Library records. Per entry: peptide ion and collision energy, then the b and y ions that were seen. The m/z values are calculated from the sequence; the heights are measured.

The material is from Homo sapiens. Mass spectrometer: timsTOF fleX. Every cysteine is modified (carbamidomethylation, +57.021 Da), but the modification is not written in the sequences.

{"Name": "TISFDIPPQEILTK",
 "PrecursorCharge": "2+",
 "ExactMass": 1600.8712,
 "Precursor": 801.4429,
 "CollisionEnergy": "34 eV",
 "masses": [449.239,564.266,603.371,677.350,731.430,774.403,828.483,925.535,999.515,1038.619,1153.646,1300.715,1387.747],
 "heights": [52,35,47,61,36,54,36,100,6,16,22,14,14],
 "ann": ["b4","b5","y5","b6","y6","b7","y7","y8","b9","y9","y10","y11","y12"]}

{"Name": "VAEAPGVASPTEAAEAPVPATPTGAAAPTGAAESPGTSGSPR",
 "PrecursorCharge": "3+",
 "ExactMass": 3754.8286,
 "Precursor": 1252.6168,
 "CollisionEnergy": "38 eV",
 "masses": [503.257,686.329,757.366,758.379,845.411,1055.014,1153.075,1180.584,1253.114],
 "heights": [100,36,40,51,37,69,49,51,22],
 "ann": ["y5","y15(2+)","y17(2+)","y8","y9","y24(2+)","y26(2+)","b13","y28(2+)"]}

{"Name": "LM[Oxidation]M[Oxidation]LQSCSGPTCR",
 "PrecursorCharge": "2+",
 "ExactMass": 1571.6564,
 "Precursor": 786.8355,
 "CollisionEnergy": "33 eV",
 "masses": [335.150,408.162,521.246,533.250,590.271,649.305,677.304,736.337,837.334,896.367,924.366,983.399,1052.425,1165.509,1238.521,1312.544],
 "heights": [93,44,10,65,73,59,53,53,31,41,83,66,100,80,26,43],
 "ann": ["y2","b3","b4","y4","y5","b5","y6","b6","y7","b7","y8","b8","y9","y10","b11","y11"]}

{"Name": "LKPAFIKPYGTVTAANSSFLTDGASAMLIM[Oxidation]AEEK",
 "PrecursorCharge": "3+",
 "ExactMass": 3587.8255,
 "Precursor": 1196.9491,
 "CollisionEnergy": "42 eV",
 "masses": [410.276,529.823,623.271,779.953,849.439,924.007,980.479,997.541,1054.083,1104.607,1138.548,1266.607,1269.666,1305.184,1427.246,1482.682],
 "heights": [37,100,22,34,52,13,34,24,62,71,21,30,56,49,42,50],
 "ann": ["b4","b9(2+)","y5","b15(2+)","y7","b18(2+)","y8","b19(2+)","b20(2+)","b21(2+)","y10","y12","b25(2+)","b26(2+)","b28(2+)","y14"]}

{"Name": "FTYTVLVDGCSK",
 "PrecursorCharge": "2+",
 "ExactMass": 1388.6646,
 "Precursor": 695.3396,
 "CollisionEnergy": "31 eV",
 "masses": [394.175,451.197,513.234,566.224,612.303,665.292,725.387,778.376,877.445,939.482,978.492,1141.556,1242.604],
 "heights": [50,54,30,77,26,100,81,92,66,35,76,65,53],
 "ann": ["y3","y4","b4","y5","b5","y6","b6","y7","y8","b8","y9","y10","y11"]}

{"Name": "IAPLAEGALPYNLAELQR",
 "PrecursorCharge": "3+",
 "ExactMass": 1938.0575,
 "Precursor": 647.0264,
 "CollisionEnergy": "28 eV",
 "masses": [416.262,422.238,466.302,545.304,552.296,595.345,608.838,616.341,652.366,723.404,729.425,737.388,836.488,843.468,877.975,913.494,933.540,1006.532,1096.604,1103.584,1210.647,1344.727],
 "heights": [39,36,35,45,100,24,64,66,35,37,37,67,52,52,36,23,27,30,17,51,14,35],
 "ann": ["y3","y7(2+)","b5","y4","y9(2+)","b6","y10(2+)","y5","b7","b8","y6","y13(2+)","b9","y7","y16(2+)","y17(2+)","b10","y8","b11","y9","b12","y12"]}

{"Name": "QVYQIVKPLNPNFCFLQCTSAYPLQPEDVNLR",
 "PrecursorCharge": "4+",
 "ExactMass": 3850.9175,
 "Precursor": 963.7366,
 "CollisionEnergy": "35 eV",
 "masses": [402.246,421.722,485.751,519.256,590.820,616.341,632.340,672.351,731.409,842.437,859.504,924.977,970.495,981.519,1045.548,1125.564,1156.046,1180.632,1255.122,1335.128,1336.654,1343.695,1441.722],
 "heights": [36,100,57,54,47,9,42,76,62,52,35,68,23,51,42,35,55,23,19,58,56,10,61],
 "ann": ["y3","y7(2+)","y8(2+)","b4","y10(2+)","y5","b5","y11(2+)","b6","y7","b7","b15(2+)","y8","b16(2+)","b17(2+)","b18(2+)","y19(2+)","y10","b21(2+)","y22(2+)","b22(2+)","y11","b24(2+)"]}